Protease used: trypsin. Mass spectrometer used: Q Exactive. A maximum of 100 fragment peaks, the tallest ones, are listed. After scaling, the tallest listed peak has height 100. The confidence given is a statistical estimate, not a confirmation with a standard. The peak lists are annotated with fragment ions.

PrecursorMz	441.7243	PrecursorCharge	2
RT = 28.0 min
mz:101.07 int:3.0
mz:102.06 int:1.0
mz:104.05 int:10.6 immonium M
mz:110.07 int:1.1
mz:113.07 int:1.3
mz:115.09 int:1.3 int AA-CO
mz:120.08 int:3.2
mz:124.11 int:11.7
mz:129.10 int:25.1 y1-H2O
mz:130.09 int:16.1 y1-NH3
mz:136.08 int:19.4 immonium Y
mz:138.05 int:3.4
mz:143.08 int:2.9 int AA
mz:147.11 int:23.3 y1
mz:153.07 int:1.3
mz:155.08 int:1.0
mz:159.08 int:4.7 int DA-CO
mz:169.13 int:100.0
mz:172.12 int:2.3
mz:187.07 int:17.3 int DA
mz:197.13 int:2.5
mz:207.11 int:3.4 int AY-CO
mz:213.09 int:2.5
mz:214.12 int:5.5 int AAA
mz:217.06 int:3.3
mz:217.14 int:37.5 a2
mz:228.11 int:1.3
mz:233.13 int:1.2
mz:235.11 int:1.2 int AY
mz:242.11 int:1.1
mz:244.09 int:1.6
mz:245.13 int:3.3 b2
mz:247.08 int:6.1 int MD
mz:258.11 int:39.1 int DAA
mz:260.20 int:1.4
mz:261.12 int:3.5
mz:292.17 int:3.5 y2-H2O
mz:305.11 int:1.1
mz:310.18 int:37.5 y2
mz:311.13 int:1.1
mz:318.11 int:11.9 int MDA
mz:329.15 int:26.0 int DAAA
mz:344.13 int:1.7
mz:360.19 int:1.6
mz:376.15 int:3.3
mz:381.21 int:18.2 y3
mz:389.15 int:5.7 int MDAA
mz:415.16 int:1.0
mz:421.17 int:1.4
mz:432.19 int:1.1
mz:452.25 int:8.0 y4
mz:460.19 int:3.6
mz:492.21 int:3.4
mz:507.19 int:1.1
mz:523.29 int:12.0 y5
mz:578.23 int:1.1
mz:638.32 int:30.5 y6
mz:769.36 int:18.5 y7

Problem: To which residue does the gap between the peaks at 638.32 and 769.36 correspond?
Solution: Between the peaks lies a gap of 131.04, matching methionine (M), for which the residue mass is 131.04.

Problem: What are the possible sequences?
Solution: LMDAAAYK
Estimated confidence: very high, 99%

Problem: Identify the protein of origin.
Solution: Glycine cleavage system H protein (gcvH, S6A8S1, Treponema pedis), residues 111 to 118.